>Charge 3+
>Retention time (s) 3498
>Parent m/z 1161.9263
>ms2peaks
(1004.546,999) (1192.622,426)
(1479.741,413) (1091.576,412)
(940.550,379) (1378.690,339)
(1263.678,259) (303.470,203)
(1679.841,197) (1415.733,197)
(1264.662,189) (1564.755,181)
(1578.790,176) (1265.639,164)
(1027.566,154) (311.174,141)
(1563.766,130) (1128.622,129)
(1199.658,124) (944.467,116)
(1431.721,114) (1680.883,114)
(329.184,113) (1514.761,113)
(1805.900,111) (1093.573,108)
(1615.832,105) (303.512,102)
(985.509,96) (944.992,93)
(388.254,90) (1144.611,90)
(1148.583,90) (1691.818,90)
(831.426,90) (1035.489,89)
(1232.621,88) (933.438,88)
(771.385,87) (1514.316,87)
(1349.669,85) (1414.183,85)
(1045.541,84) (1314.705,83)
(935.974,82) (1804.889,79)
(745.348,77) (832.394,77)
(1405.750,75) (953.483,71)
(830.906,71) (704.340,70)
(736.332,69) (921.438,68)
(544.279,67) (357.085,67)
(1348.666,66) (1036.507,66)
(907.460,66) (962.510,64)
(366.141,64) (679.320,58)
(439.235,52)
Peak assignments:
b3-H2O	311.174
b3	329.184
y3	388.254
b4-H2O	439.235
b5	544.279
y16-H2O²⁺	831.426
b18-H2O²⁺	944.467
b18-NH3²⁺	944.992
b18²⁺	953.483
y9	1004.546
y10	1091.576
y11-CH4SO	1128.622
y11	1192.622
y12-CH4SO	1199.658
b12	1263.678
b13	1378.690
y27²⁺	1414.183
y14-CH4SO	1415.733
y14	1479.741
b15	1563.766
y15	1578.790
y16	1679.841
b16	1691.818
b17	1804.889
b17 M+1	1805.900
Suggested sequence: NLTQSLGELGLHDGQQLTVTDATSPSAM[Oxidation]TLQLK (very likely, 90%)
Molecular formula: C147H247N41O54S; Share of listed intensity explained: 56%; Species: Drosophila melanogaster; Observed mass: 3482.757 Da

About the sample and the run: Sample origin: Drosophila melanogaster. Protease: trypsin. Fragment spectra were generated by HCD and measured on Q Exactive HF.